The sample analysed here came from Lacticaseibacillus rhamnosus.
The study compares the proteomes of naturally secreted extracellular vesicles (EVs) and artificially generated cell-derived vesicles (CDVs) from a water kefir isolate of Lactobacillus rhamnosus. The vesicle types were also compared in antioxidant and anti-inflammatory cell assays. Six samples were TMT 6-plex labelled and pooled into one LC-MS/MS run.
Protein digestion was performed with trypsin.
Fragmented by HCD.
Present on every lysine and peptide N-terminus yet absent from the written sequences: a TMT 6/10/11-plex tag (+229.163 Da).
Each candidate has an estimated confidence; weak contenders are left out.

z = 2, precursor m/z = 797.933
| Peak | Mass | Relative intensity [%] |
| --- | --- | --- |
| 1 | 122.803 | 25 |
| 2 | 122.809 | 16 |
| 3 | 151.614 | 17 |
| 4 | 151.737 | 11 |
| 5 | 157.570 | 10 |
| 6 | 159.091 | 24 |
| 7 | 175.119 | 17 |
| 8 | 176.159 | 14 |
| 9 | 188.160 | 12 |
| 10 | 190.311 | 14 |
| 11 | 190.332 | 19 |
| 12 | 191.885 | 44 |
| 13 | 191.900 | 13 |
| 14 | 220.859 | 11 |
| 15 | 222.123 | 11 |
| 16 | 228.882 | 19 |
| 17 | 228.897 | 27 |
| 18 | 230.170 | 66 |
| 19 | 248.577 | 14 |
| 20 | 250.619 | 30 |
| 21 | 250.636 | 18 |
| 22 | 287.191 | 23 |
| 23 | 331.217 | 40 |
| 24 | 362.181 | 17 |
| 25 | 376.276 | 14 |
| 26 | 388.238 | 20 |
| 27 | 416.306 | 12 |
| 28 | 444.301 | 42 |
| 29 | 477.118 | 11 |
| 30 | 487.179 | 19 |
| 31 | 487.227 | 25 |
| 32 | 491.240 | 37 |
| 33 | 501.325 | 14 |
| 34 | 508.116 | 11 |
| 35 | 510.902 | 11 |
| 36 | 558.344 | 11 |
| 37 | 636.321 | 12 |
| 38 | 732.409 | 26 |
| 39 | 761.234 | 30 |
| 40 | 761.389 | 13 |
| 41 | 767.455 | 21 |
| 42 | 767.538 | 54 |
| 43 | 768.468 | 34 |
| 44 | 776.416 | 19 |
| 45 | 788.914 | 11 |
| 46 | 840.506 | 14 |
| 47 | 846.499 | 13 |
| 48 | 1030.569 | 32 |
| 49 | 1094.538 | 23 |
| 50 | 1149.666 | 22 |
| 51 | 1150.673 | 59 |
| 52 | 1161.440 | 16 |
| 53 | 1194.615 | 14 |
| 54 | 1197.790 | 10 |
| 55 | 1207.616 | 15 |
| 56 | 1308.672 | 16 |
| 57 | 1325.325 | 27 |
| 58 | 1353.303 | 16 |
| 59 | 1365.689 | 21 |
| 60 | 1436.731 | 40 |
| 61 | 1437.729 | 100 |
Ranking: {"GTLGSSINAWFGR": "confident, 99%"}
Modifications: only the fixed ones; Elemental formula: C69[13C]4H112N19[15N]O20; Protein: Alkaline-shock protein (BWR10_07960, A0A0J6UMP8); Position in protein: 45-57; Protein's organism: Lacticaseibacillus rhamnosus; Precursor neutral mass: 1593.851 Da; Order taken from the database: I7-N8, W10-G12
Marked peaks: 159.091 imm. W, 175.119 y1, 230.170 cleaved tag, 287.191 b1, 362.181 y3-NH3, 388.238 b2, 501.325 b3, 558.344 b4, 636.321 y5, 732.409 b6, 1030.569 b9, 1094.538 y10, 1207.616 y11, 1308.672 y12